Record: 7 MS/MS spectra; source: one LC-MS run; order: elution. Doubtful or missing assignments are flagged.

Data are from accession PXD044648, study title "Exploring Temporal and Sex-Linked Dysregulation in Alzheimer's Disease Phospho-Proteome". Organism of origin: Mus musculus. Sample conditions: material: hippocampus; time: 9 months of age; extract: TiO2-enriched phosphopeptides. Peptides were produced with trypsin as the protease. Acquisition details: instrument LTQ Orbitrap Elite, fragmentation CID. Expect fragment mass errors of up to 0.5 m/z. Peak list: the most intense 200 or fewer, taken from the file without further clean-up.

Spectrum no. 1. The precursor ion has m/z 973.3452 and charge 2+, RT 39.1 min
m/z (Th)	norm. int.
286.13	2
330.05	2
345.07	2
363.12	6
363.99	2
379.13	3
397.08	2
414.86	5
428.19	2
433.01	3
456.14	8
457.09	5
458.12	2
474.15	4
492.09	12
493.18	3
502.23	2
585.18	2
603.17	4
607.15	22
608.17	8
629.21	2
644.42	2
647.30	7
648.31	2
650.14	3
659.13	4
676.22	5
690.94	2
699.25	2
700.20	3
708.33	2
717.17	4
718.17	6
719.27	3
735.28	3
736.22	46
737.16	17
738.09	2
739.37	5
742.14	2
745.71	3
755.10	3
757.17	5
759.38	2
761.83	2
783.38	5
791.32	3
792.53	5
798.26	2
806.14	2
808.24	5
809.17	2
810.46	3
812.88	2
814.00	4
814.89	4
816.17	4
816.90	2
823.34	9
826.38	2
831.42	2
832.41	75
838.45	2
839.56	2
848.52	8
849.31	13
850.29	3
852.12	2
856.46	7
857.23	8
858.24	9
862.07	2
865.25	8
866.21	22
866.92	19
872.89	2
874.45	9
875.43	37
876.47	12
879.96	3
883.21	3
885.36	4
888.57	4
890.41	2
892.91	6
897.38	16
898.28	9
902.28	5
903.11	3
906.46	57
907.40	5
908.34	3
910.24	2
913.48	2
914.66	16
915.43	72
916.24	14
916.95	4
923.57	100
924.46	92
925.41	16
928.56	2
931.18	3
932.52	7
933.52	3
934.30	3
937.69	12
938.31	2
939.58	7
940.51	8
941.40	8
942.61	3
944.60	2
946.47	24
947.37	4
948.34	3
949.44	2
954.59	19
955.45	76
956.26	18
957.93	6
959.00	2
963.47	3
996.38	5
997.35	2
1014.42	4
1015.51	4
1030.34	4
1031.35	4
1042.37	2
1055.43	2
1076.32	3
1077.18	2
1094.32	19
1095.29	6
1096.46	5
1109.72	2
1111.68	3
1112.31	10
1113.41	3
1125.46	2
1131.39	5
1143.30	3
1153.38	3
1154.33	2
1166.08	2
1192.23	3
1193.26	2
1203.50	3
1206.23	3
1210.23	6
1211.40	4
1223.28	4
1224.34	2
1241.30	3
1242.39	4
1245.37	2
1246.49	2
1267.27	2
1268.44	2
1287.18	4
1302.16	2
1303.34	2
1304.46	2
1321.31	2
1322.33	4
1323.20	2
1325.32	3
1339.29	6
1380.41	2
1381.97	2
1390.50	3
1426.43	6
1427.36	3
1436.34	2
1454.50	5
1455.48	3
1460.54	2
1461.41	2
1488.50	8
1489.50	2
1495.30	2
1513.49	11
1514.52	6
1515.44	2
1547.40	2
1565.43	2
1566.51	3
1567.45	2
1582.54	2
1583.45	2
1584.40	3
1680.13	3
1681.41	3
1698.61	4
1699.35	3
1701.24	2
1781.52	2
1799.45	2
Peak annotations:
y(3): 363.12
y(5): 607.15
y(6): 736.22
y(7): 849.31
y(8): 1030.34
y(9): 1131.39
y(10): 1245.37
y(12): 1513.49
y(14)^2: 865.25
b(4): 433.01
b(8): 916.24
b(10): 1210.23
b(11): 1339.29
b(13): 1583.45
y(4)-H2O: 474.15
b(3)-H2O: 286.13
b(6)-H3PO4: 603.17
b(7)-H3PO4: 717.17
b(10)-H3PO4: 1112.31
b(10)-H2O: 1192.23
b(11)-H3PO4: 1241.30
b(11)-H2O: 1321.31
b(11)-NH3: 1322.33
b(12)-H2O: 1436.34
b(14)-NH3: 1681.41
y(4) or a(5): 492.09
p-H3PO4^2: 924.46
y(3)+i: 363.99
y(5)+i: 608.17
y(6)+i: 737.16
y(7)+i: 850.29
b(10)+i: 1211.40
y(10)+i: 1246.49
b(11)-NH3+i: 1323.20
y(12)+i: 1514.52
Interpretation: ESSEST[+79.9663]NTT[+79.9663]IEDEDTK
Estimated confidence: toss-up, 55%
Could also be: ESSES[+79.9663]TNTT[+79.9663]IEDEDTK, long shot, 35%
The doubt is over which residue is modified.
Organism: Mus musculus

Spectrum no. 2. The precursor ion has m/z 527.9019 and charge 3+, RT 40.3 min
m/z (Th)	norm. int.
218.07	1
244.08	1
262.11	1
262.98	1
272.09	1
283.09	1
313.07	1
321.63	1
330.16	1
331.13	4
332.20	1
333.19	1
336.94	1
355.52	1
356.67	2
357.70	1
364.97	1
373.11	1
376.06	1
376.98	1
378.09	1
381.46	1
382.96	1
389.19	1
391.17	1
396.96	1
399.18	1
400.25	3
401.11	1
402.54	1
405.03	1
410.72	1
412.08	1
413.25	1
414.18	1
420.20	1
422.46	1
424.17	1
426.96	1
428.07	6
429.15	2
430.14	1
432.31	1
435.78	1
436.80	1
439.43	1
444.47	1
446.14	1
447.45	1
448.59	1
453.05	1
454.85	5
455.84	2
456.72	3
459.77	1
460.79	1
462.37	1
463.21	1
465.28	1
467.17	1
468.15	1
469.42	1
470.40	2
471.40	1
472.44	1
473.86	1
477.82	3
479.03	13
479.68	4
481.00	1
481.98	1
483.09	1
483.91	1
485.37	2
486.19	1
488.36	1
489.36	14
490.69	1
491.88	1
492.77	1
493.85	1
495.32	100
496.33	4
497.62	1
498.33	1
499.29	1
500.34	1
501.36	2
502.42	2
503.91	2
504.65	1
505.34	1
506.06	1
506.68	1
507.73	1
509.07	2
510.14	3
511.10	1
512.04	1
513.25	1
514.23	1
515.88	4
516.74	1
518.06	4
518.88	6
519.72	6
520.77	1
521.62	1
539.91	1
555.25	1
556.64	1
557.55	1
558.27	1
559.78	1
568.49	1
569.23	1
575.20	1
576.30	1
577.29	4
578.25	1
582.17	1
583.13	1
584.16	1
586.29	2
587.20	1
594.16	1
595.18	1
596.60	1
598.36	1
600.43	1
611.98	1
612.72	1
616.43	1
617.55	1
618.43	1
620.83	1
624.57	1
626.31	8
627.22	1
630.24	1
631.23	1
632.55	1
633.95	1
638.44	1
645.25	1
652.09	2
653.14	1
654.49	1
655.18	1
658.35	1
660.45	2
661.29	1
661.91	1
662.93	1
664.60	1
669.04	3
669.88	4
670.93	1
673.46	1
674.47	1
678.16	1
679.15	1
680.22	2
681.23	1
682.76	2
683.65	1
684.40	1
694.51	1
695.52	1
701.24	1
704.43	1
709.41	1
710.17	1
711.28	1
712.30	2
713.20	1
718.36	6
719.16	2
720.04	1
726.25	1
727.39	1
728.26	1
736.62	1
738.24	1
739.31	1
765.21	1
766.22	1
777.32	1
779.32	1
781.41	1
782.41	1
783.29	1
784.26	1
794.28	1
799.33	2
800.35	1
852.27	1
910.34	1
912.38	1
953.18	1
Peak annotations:
y(3): 331.13
y(7)^2: 400.25
y(8)^2: 456.72
y(11)^2: 586.29
b(11)^2: 626.31
b(13)^2: 718.36
b(4)-NH3: 509.07
p-H3PO4^3: 495.32
Interpretation: RSS[+79.9663]DGSLSHEDLAK
Estimated confidence: likely, 75%
Could also be: RS[+79.9663]SDGSLSHEDLAK, long shot, 25%
The doubt is over which residue is modified.
Organism: Mus musculus

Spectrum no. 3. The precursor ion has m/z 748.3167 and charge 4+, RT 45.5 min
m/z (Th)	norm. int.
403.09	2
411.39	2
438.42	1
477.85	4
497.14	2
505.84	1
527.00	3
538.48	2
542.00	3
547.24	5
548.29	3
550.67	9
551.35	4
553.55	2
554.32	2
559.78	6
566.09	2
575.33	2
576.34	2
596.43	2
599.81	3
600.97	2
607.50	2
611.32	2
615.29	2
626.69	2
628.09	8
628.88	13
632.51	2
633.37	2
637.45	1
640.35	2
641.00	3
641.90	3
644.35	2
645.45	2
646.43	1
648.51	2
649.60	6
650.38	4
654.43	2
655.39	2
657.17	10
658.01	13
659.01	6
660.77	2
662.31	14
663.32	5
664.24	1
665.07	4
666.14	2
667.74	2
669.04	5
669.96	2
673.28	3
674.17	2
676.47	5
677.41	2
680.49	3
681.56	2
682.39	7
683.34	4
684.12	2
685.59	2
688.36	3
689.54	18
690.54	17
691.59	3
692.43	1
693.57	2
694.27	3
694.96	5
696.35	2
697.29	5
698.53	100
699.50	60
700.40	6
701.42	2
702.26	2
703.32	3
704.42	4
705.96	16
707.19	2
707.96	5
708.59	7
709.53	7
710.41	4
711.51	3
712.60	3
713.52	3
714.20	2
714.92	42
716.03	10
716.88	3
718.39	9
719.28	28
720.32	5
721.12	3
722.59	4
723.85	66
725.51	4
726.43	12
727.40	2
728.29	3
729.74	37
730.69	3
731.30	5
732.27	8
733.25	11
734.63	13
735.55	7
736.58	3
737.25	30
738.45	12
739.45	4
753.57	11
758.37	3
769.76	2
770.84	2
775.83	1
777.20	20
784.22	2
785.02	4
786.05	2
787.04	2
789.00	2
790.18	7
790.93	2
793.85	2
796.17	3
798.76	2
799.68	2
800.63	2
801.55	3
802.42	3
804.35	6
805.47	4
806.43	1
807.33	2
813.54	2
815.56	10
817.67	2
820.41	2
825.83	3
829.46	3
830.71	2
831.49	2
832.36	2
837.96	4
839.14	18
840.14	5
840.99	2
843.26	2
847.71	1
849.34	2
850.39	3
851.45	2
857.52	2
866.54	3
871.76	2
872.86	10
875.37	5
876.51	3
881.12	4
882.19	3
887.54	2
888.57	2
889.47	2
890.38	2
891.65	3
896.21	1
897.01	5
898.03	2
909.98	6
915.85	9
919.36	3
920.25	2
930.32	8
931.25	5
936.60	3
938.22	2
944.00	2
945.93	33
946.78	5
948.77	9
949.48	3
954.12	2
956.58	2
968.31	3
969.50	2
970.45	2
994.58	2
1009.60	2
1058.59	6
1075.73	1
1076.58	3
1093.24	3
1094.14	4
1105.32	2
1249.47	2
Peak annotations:
y(5): 547.24
y(6): 662.31
y(7): 733.25
y(8): 804.35
y(9): 875.37
b(17)^2: 945.93
b(19)^3: 705.96
b(20)^3: 729.74
b(21)^3: 753.57
b(22)^3: 777.20
b(23)^3: 815.56
b(24)^3: 839.14
b(26)^3: 915.85
b(8)-H3PO4: 726.43
b(27)^3 or y(27)-H2O^3: 948.77
p-H3PO4^4: 723.85
y(6)+i: 663.32
b(8)-H3PO4+i: 727.40
y(8)+i: 805.47
y(9)+i: 876.51
Interpretation: KAEGAGT[+79.9663]EEEGT[+79.9663]PKESEPQAAADATEVK
Estimated confidence: toss-up, 60%
Could also be: KAEGAGTEEEGT[+79.9663]PKES[+79.9663]EPQAAADATEVK, long shot, 20%; KAEGAGT[+79.9663]EEEGTPKES[+79.9663]EPQAAADATEVK, long shot, 15%
The doubt is over which residue is modified.
Organism: Mus musculus

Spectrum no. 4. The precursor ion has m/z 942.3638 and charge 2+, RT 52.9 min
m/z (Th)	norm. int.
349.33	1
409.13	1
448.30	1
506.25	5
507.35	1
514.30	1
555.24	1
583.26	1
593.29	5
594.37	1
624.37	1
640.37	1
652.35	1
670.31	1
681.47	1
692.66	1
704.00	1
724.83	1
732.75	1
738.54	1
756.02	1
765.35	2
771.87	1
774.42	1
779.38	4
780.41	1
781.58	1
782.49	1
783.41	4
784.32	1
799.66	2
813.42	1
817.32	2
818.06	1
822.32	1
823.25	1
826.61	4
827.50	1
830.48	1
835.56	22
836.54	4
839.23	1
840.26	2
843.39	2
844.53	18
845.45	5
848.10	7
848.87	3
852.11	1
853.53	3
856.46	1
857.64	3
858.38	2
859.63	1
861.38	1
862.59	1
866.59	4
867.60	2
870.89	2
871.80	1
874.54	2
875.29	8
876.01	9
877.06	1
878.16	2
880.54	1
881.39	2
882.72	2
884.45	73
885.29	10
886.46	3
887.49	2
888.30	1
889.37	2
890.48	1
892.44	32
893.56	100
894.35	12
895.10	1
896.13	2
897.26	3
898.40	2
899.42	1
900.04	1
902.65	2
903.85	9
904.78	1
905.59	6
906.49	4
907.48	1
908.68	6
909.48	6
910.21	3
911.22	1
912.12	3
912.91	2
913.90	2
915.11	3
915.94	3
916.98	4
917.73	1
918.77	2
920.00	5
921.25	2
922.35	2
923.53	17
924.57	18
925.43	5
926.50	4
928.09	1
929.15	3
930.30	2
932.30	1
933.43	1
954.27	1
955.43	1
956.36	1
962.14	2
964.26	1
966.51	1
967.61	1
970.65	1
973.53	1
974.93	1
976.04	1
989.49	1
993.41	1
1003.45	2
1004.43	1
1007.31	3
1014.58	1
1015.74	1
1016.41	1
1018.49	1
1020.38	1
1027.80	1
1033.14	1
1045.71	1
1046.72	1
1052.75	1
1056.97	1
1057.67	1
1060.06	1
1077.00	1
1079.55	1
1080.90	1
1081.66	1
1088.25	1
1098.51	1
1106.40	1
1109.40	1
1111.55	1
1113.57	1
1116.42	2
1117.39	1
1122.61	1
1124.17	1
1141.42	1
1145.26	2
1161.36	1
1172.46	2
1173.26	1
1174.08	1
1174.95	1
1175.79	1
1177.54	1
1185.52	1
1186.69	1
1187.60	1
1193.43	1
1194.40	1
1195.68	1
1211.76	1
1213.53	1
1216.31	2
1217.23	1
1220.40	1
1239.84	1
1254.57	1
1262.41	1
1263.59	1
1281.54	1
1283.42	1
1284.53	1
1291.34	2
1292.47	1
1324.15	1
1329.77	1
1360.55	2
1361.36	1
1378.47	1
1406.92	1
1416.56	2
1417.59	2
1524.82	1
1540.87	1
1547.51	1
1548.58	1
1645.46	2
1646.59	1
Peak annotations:
y(4): 506.25
y(5): 593.29
y(7): 779.38
y(9): 1003.45
y(10): 1116.42
b(12): 1291.34
y(9)-H3PO4: 905.59
b(8)-H3PO4: 783.41
b(10)-H3PO4: 1007.31
p-H3PO4^2: 893.56
y(4)+i: 507.35
y(5)+i: 594.37
y(7)+i: 780.41
b(8)-H3PO4+i: 784.32
y(9)-H3PO4+i: 906.49
y(9)+i: 1004.43
y(10)+i: 1117.39
b(12)+i: 1292.47
Interpretation: THS[+79.9663]TSSSIGS[+79.9663]GESPFSR
Estimated confidence: long shot, 25%
Could also be: THSTSSS[+79.9663]IGS[+79.9663]GESPFSR, long shot, 20%; THSTSS[+79.9663]SIGS[+79.9663]GESPFSR, long shot, 15%; THSTS[+79.9663]SSIGS[+79.9663]GESPFSR, long shot, 10%; other, long shot, 30%
The doubt is over which residue is modified.

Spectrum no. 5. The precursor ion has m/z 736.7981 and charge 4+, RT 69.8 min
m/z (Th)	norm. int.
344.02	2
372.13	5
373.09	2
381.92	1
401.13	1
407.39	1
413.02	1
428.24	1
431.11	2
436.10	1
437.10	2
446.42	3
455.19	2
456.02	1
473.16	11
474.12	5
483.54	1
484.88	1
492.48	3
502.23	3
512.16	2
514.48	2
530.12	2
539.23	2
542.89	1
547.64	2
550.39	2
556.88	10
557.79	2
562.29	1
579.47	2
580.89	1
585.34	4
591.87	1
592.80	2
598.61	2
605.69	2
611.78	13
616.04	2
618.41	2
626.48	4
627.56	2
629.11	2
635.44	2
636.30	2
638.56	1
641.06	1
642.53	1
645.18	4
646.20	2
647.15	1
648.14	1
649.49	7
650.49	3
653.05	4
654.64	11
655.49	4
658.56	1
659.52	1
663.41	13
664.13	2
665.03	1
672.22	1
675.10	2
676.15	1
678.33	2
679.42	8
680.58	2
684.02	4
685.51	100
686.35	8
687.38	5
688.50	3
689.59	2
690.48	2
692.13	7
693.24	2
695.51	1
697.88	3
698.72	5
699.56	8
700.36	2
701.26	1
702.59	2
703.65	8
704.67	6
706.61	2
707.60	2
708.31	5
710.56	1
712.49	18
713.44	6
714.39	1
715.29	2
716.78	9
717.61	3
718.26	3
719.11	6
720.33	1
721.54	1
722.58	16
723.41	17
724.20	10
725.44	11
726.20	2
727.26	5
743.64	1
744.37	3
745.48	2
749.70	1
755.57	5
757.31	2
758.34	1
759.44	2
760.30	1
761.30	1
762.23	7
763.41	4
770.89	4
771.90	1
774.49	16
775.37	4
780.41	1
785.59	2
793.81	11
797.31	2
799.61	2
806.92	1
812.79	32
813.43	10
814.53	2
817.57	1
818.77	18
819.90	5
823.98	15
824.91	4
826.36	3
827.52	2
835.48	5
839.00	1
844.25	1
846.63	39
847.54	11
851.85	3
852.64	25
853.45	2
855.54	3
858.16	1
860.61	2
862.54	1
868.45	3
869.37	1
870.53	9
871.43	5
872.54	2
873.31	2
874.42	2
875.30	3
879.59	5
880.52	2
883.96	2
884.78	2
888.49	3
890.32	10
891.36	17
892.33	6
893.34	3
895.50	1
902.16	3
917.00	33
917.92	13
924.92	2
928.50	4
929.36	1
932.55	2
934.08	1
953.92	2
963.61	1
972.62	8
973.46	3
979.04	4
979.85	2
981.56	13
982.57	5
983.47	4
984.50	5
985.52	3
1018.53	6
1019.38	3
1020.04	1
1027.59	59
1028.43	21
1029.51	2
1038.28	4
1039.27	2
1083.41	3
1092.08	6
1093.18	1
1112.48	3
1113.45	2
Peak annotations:
y(17)^2: 1027.59
y(17)^3: 685.51
y(21)^3: 818.77
y(22)^3: 852.64
y(23)^3: 890.32
b(6): 663.41
b(8): 891.36
b(4)-H2O: 473.16
b(15)-H2O^2 or y(21)-H2O^3: 812.79
p-H3PO4^4: 712.49
Interpretation: EFITGDVEPTDAES[+79.9663]AWHSENEEEDK
Estimated confidence: toss-up, 60%
Could also be: EFITGDVEPTDAESAWHS[+79.9663]ENEEEDK, long shot, 35%
The doubt is over which residue is modified.
Organism: Mus musculus

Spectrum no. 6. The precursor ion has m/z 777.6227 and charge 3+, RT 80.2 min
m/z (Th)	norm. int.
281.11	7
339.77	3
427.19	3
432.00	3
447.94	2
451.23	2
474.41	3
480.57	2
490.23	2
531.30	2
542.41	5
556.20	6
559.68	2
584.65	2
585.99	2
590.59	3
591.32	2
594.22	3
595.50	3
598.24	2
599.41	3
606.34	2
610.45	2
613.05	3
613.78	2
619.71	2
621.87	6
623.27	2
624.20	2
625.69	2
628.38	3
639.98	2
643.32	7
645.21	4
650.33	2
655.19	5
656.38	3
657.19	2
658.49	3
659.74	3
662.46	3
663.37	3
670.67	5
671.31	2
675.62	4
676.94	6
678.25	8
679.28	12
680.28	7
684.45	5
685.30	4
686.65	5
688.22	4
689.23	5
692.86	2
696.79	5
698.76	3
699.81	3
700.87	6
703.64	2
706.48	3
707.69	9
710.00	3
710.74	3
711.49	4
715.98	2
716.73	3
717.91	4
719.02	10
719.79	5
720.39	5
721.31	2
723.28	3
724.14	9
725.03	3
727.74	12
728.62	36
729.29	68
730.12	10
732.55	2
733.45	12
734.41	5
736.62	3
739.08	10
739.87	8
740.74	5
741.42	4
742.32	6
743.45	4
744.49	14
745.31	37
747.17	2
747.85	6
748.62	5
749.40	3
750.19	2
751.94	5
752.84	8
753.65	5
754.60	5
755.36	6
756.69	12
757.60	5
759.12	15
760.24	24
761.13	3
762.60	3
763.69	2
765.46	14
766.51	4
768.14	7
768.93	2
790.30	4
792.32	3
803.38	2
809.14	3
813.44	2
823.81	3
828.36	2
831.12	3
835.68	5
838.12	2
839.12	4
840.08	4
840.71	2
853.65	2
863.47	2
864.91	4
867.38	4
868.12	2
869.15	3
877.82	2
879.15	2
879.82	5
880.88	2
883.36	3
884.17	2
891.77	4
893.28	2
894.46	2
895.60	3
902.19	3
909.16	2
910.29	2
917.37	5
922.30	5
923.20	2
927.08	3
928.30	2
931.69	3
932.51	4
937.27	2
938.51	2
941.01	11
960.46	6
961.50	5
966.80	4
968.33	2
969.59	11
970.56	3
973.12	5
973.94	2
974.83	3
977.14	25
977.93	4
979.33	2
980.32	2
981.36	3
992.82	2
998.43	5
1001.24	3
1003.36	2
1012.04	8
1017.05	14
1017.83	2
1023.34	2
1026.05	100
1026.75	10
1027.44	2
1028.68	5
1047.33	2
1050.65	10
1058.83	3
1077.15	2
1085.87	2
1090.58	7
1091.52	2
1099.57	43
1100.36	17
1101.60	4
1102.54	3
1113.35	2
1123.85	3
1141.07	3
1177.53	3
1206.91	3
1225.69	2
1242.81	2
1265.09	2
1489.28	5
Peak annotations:
y(2): 281.11
y(8): 917.37
b(12)^2: 707.69
b(13)^2: 765.46
b(16)^2: 941.01
b(17)^2: 969.59
b(18)^2: 1026.05
b(19)^2: 1099.57
b(18)-H3PO4^2: 977.14
b(19)-H3PO4^2: 1050.65
b(13)-H2O^2 or b(13)-NH3^2: 756.69
b(18)-H2O^2 or y(18)-H3PO4^2: 1017.05
Interpretation: AEAKEESEES[+79.9663]DEDM[+15.9949]GFGLFD
Estimated confidence: likely, 70%
Could also be: AEAKEES[+79.9663]EESDEDM[+15.9949]GFGLFD, long shot, 25%
The doubt is over which residue is modified.
Organism: Mus musculus

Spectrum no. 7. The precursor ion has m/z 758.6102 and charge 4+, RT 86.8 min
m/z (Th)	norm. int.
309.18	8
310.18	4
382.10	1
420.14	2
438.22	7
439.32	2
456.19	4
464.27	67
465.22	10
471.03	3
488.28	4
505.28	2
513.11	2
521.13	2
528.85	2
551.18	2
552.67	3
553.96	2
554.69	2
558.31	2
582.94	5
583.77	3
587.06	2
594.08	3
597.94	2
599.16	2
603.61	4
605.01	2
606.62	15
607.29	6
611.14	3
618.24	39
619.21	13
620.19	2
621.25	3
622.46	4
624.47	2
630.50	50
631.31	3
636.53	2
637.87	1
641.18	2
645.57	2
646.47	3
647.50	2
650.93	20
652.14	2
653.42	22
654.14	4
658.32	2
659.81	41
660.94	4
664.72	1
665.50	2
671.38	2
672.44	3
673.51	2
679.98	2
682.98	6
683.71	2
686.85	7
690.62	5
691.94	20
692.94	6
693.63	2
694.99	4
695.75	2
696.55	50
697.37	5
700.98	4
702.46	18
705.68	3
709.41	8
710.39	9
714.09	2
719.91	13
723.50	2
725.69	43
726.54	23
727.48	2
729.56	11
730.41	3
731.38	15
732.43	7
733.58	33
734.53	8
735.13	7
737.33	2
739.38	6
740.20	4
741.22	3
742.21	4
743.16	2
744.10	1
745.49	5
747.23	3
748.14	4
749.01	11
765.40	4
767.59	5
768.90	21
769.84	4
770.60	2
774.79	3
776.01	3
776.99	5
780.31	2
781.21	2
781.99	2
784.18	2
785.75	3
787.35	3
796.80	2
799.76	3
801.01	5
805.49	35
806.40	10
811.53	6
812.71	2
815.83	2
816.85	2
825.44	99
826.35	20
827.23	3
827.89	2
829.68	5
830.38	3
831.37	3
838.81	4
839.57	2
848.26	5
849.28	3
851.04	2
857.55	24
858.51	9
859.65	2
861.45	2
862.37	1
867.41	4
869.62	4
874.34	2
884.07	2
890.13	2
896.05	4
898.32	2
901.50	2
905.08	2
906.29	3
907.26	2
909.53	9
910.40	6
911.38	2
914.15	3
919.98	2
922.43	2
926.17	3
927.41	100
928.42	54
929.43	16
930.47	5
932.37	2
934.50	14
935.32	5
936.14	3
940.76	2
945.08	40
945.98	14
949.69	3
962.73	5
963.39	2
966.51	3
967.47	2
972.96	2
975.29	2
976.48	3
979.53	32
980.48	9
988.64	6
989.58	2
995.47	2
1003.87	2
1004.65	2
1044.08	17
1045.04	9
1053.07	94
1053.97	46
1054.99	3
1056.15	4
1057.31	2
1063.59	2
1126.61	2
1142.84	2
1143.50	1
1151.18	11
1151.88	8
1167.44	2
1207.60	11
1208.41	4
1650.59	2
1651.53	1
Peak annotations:
y(6): 618.24
y(7): 731.38
y(8): 830.38
y(9): 927.41
y(9)^2: 464.27
y(14)^2: 691.94
y(17)^2: 857.55
b(8): 975.29
b(11)^2: 659.81
b(12)^2: 733.58
b(13)^2: 768.90
b(14)^2: 825.44
b(16)^3: 606.62
b(17)^2: 945.08
b(17)^3: 630.50
b(19)^2: 1053.07
b(21)^2: 1151.18
b(13)-H3PO4^2: 719.91
b(18)-H2O^2: 979.53
b(19)-H2O^2: 1044.08
b(22)^3 or b(23)-H3PO4^3: 805.49
b(16)^2 or y(9)-H2O: 909.53
y(6)+i: 619.21
y(7)+i: 732.43
y(9)+i: 928.42
Interpretation: RRGS[+79.9663]GS[+79.9663]VDETLFALPAASEPVIPSSAEK
Estimated confidence: very likely, 85%
Could also be: RRGSGS[+79.9663]VDET[+79.9663]LFALPAASEPVIPSSAEK, long shot, 5%; RRGS[+79.9663]GSVDET[+79.9663]LFALPAASEPVIPSSAEK, long shot, 5%
The doubt is over which residue is modified.
Modifications: phosphorylation on S4 and phosphorylation on S6 | Theoretical neutral mass: 3030.4101 Da | Bond coverage: 11 of 27 | Organism: Mus musculus | Order not fixed by the main ion series: R1-D8, E9-L11, P15-A16, S18-E19, P23-K28